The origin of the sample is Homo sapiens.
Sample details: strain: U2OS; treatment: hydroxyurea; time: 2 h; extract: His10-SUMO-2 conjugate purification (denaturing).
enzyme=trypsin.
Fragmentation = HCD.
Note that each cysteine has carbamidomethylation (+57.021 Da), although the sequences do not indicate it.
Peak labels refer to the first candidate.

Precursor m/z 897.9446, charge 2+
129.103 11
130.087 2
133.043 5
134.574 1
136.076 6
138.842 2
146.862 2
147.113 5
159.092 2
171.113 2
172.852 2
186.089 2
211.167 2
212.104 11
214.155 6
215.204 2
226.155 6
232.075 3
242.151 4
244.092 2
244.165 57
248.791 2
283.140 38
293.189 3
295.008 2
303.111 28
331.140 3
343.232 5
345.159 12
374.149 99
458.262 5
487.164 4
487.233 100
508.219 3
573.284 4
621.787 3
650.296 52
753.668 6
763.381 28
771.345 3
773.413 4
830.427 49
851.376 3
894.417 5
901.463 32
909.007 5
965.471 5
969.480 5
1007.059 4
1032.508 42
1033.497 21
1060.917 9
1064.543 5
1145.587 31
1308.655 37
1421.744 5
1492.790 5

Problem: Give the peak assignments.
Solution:
147.11 → y(1)
244.17 → y(2)
343.23 → y(3)
458.26 → y(4)
573.28 → y(5)
773.41 → y(7)
830.43 → y(8)
901.46 → y(9)
1032.51 → y(10)
1145.59 → y(11)
1308.66 → y(12)
1421.74 → y(13)
1492.79 → y(14)
303.11 → b(2)
374.15 → b(3)
487.23 → b(4)
650.30 → b(5)
763.38 → b(6)
894.42 → b(7)
965.47 → b(8)
129.10 → y(1)-H2O
130.09 → y(1)-NH3
226.16 → y(2)-H2O
232.08 → int CA
345.16 → int CAL
508.22 → int CALY
133.04 → Imm-C(cam)
136.08 → Imm-Y

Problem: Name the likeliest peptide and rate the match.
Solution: [Carbamyl]-VCALYIMAGTVDDVPK
Probability: 99%
Other possibilities: none found